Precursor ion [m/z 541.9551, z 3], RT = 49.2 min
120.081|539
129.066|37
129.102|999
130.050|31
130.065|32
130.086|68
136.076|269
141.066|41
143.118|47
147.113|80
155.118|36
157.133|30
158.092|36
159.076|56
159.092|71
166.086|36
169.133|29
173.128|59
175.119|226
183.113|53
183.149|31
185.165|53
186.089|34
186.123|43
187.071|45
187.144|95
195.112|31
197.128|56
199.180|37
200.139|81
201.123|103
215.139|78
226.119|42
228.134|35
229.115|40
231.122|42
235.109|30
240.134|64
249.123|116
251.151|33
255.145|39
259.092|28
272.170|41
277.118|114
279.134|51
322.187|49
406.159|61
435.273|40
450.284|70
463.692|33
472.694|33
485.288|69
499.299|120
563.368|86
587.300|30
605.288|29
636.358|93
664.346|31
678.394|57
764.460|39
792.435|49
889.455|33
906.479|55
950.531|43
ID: AKFEELNNDLFRK (99%)
Share of listed intensity explained: 44%
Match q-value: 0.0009
Measured neutral mass: 1622.843 Da
Residues the ladder does not order: A1-K2, F3-E5, F11-R12
Peaks accounted for: y1 +K 147.113, y3 +FR 450.284, y4 +L 563.368, y5 +D 678.394, y6 +N 792.435, y7 +N 906.479, b2 +AK 200.139, b5 +FEE 605.288, y1-H2O 129.102, y1-NH3 130.086, y7-NH3 889.455, b2-NH3 183.113, FEE internal 406.159, Imm-F 120.081

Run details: Digestion of the proteins employed trypsin. The peptide ions were fragmented by HCD; the mass spectrometer was Q Exactive.